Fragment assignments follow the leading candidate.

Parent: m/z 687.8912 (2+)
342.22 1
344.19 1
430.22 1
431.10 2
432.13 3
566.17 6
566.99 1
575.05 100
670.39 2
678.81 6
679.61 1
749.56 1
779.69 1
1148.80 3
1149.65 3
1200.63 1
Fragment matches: 566.17 y11-H2O²⁺, 575.05 y11²⁺, 678.81 precursor-H2O²⁺, 1148.80 y11, 1149.65 y11 isotope
Top hit: LLPSNTGAGYILR (90%)
Elemental formula: C62H103N17O18 | Calculated monoisotopic mass: 1373.7667 Da | Precursor error: +0.8 ppm | Matched intensity: 88% | Bond coverage: 1 of 12 | Protein: Alanine--tRNA ligase (alaS, A0A1M5ZIY5) | Location: 295-307 | Stretches of unproven order: P3-R13

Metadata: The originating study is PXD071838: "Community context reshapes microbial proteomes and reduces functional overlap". Digest: trypsin. Dissociation method: CID. Fragment m/z values are accurate only to about 0.5.